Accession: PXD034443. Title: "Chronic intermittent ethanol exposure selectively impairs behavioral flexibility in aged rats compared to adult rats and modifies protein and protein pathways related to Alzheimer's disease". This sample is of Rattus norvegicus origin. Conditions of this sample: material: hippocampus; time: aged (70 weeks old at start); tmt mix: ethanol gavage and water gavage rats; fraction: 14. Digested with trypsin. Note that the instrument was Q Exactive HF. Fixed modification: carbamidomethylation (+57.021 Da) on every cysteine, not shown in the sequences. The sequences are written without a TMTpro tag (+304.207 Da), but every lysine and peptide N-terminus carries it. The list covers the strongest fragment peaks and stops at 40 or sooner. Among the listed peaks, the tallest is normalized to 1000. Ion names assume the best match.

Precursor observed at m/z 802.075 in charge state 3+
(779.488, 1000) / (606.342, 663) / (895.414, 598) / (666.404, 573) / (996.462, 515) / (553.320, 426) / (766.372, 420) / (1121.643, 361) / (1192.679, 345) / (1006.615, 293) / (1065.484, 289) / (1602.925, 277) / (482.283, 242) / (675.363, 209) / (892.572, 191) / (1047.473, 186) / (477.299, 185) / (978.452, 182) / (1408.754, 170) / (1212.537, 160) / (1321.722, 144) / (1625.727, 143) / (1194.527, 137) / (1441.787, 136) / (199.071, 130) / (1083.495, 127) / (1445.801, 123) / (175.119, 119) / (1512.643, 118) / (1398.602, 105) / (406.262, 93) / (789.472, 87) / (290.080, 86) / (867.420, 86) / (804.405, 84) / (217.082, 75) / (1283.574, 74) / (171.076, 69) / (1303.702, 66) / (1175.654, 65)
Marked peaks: y1 +R at 175.119, y4 +GHL at 482.283, y5 +A at 553.320, y6 +L at 666.404, y7 +L at 779.488, y8 +I at 892.572, y9 +N at 1006.615, y10 +D at 1121.643, y11 +A at 1192.679, y12 +E at 1321.722, y13 +S at 1408.754, b1 +T at 406.262, b2 +A at 477.299, b3 +E at 606.342, b4 +C at 766.372, b5 +E at 895.414, b6 +T at 996.462, b7 +S at 1083.495, b8 +E at 1212.537, b9 +A at 1283.574, b10 +D at 1398.602, b11 +N at 1512.643, b12 +I at 1625.727, y11-NH3 at 1175.654, y12-H2O at 1303.702, b6-H2O at 978.452, b7-H2O at 1065.484, b8-H2O at 1194.527, a5 at 867.420, int. SE-H2O at 199.071, int. SE at 217.082, int. EC at 290.080
Proposed peptide: TAECETSEADNILLAGHLR
Chance of being right: 0.99
Modifications: only the fixed ones; Formula: C94[13C]7H167N27[15N]2O36S; Calculated mass: 2403.2025 Da; Measured neutral mass: 2403.203 Da; Order taken from the database: G16-L18